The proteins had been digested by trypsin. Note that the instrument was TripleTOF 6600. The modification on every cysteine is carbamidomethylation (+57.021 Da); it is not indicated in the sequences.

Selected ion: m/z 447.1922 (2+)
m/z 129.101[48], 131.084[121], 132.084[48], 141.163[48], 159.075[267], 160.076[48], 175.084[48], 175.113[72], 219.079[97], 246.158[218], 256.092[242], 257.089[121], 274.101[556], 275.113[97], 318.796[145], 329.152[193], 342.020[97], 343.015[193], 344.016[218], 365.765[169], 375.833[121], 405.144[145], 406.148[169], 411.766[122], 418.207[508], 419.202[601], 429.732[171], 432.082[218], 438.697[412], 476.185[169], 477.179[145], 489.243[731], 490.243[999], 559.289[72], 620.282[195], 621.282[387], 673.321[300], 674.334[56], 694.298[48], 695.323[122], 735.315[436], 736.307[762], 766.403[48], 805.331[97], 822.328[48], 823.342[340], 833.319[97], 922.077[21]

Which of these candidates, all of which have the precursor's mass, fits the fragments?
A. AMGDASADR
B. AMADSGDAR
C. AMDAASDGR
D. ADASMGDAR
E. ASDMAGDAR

Select E (ASDMAGDAR). The b and y ions that match come to 1 for A, 4 for B, 1 for C, 4 for D and 10 for E.

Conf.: firm
Fragment assignments:
a2 131.084
b2 159.075
b2+i 160.076
y2 246.158
b3-H2O 256.092
b3 274.101
b4 405.144
y4 418.207
b5 476.185
y5 489.243
y6 620.282
y7 735.315
y8 822.328